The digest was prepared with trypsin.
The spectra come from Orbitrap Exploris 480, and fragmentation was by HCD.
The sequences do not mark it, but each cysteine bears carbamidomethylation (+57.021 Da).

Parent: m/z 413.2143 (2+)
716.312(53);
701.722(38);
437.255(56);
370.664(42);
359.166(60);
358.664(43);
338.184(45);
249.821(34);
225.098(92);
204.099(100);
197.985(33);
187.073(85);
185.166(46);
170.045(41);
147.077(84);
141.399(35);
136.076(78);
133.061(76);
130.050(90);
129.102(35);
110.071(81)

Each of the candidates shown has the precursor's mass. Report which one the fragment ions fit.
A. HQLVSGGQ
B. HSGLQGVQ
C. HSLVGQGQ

C
Totals of matched b and y ions: 2 for A, 2 for B and 5 for C.

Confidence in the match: 99%
Explained peaks:
110.07,imm H
130.05,y1-17
147.08,y1
187.07,y2-17
204.10,y2
225.10,b2
338.18,b3
437.26,b4